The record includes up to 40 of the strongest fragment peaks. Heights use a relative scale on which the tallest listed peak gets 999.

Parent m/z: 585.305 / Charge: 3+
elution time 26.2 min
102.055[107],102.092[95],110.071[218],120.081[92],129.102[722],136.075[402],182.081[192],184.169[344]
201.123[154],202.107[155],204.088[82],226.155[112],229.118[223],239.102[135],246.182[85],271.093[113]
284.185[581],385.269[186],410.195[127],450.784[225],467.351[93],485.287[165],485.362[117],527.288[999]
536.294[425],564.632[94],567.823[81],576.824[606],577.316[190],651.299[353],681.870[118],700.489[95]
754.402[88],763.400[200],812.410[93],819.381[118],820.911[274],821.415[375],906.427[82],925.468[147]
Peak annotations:
651.30 y(5)
819.38 y(7) +PA
410.20 y(7)^2+
906.43 y(8) +S
681.87 y(12)^2+
763.40 y(13)^2+ +Y
820.91 y(14)^2+ +D
229.12 b(2) +ID
754.40 y(13)-H2O^2+
812.41 y(14)-NH3^2+
201.12 a(2)
102.06 imm. E
136.08 imm. Y
821.42 y(14)^2+ isotope
Interpretation: IDYSKIKSPAPKYED - fairly high
PTMs: none; Elemental formula: C80H124N18O26; Intensity explained: 30%; Backbone bonds with an ion: 6 of 14; Species: Diaphorina citri; Measured neutral mass: 1752.893 Da

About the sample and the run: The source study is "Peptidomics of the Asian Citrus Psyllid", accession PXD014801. Source species: Diaphorina citri. No protease digestion was performed before the peptides were measured. Recorded on Orbitrap Fusion Lumos.